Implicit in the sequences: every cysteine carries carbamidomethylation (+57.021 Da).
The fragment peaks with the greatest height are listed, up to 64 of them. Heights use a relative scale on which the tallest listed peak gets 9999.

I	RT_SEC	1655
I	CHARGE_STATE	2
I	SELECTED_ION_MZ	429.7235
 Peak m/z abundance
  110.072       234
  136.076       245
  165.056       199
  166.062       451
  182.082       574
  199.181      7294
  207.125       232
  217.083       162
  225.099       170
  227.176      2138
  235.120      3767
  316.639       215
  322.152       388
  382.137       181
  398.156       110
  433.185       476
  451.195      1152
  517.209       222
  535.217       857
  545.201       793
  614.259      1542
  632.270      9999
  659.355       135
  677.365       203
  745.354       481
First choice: LLPHSEY
Probability correct: 0.99
PTMs: none; Molecular formula: C40H59N9O12; Calculated monoisotopic mass: 857.4283 Da; Explained intensity: 93%; Backbone bonds with an ion: 5 of 6; Protein's organism: Homo sapiens; Neutral mass: 857.432 Da; Stretches of unproven order: S5-E6
Assignments: 182.082 -> y1, 398.156 -> y3, 535.217 -> y4, 632.270 -> y5, 316.639 -> y5++, 745.354 -> y6, 227.176 -> b2, 677.365 -> b6, 517.209 -> y4-H2O, 614.259 -> y5-H2O, 659.355 -> b6-H2O, 199.181 -> a2, 207.125 -> internal PH-CO, 217.083 -> internal SE, 225.099 -> internal HS, 235.120 -> internal PH, 322.152 -> internal PHS, 451.195 -> internal PHSE, 110.072 -> imm(H), 136.076 -> imm(Y)

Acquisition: The sample originates from Homo sapiens. Fragmentation method: HCD.